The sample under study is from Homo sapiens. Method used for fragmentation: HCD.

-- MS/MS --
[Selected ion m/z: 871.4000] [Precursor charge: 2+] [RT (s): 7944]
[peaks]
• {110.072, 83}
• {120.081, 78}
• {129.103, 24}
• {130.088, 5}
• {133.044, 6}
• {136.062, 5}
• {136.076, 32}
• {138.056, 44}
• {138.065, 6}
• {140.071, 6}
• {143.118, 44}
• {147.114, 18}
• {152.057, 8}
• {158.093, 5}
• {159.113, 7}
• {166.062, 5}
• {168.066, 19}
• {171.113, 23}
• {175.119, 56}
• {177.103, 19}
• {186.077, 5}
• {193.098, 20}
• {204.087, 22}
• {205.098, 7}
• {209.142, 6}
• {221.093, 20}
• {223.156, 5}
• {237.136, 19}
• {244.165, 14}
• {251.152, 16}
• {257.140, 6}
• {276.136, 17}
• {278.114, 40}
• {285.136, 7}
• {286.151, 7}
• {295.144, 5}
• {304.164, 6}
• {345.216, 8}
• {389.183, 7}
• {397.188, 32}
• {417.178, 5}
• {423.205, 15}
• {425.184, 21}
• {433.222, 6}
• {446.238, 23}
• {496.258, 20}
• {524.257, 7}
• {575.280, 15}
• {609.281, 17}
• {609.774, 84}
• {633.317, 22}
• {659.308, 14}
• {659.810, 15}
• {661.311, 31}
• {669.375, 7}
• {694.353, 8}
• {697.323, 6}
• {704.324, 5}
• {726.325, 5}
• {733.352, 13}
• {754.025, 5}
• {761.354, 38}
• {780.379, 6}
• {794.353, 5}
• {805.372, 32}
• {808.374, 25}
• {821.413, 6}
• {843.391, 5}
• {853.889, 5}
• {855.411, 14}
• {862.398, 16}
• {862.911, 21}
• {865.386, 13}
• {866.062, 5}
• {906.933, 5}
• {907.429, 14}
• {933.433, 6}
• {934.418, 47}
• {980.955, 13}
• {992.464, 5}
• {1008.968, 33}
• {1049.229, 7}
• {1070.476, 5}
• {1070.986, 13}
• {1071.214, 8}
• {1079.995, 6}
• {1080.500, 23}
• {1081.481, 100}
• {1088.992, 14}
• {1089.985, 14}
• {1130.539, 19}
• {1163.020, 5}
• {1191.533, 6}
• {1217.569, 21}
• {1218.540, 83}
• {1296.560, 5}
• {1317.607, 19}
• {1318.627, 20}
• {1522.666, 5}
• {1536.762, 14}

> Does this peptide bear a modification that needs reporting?
Yes. Modification entry: deamidation on Q10.

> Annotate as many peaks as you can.
175.119 is y1, 304.164 is y2, 446.238 is y4, 575.280 is y5, 704.324 is y6, 805.372 is y7, 934.418 is y8, 1081.481 is y9, 1218.540 is y10, 609.774 is y10++, 1317.607 is y11, 659.308 is y11++, 761.354 is y13++, 221.093 is b2, 278.114 is b3, 425.184 is b4, 524.257 is b5, 661.311 is b6, 808.374 is b7, 1296.560 is b11, 158.093 is y1-NH3, 286.151 is y2-H2O, 193.098 is a2, 397.188 is a4, 496.258 is a5, 633.317 is a6, 780.379 is a7, 862.398 is p-H2O++, 177.103 is internal GF-CO, 205.098 is internal GF, 209.142 is internal VH-CO, 237.136 is internal VH, 257.140 is internal HF-CO, 285.136 is internal HF, 110.072 is immonium H, 120.081 is immonium F, 136.076 is immonium Y, 659.810 is y11++ isotope

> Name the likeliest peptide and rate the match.
GYGFVHFETQ[Deamidated]EAAER
P(correct): 99%

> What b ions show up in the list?
b2, b3, b4, b5, b6, b7 and b11.